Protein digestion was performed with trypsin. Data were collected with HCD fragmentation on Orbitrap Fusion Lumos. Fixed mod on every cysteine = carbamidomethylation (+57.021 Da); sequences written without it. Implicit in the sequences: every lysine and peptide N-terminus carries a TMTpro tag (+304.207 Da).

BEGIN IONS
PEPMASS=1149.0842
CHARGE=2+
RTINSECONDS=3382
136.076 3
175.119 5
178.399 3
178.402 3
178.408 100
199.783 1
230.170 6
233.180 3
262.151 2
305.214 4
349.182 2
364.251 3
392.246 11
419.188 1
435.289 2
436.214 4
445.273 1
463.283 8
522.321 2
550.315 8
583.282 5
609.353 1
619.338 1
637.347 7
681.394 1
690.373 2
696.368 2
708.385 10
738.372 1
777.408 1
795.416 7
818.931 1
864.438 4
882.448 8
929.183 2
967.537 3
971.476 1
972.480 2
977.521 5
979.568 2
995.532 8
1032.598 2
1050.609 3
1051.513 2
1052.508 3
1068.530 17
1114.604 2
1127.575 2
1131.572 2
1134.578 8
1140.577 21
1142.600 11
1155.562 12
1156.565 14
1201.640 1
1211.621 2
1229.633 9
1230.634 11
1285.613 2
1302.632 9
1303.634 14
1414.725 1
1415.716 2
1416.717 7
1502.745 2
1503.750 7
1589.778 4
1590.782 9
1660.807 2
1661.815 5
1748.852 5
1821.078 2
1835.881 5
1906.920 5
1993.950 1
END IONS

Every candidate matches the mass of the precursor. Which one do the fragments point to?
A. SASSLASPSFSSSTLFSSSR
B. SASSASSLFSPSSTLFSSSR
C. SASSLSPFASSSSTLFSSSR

Choice B (SASSASSLFSPSSTLFSSSR).

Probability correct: 0.99
Ions assigned:
* 175.119 = y1
* 262.151 = y2
* 305.214 = tag ion
* 349.182 = y3
* 364.251 = a1
* 392.246 = b1
* 419.188 = y4-NH3
* 435.289 = a2
* 436.214 = y4
* 445.273 = b2-H2O
* 463.283 = b2
* 522.321 = a3
* 550.315 = b3
* 583.282 = y5
* 609.353 = a4
* 619.338 = b4-H2O
* 637.347 = b4
* 690.373 = b5-H2O
* 696.368 = y6
* 708.385 = b5
* 777.408 = b6-H2O
* 795.416 = b6
* 864.438 = b7-H2O
* 882.448 = b7
* 967.537 = a8
* 971.476 = y9
* 977.521 = b8-H2O
* 995.532 = b8
* 1051.513 = y10-NH3
* 1052.508 = y10-NH3 13C
* 1068.530 = y10
* 1114.604 = a9
* 1140.577 = precursor-NH3²⁺
* 1142.600 = b9
* 1155.562 = y11
* 1156.565 = y11 13C
* 1201.640 = a10
* 1211.621 = b10-H2O
* 1229.633 = b10
* 1230.634 = b10 13C
* 1285.613 = y12-NH3
* 1302.632 = y12
* 1303.634 = y12 13C
* 1415.716 = y13
* 1502.745 = y14
* 1589.778 = y15
* 1660.807 = y16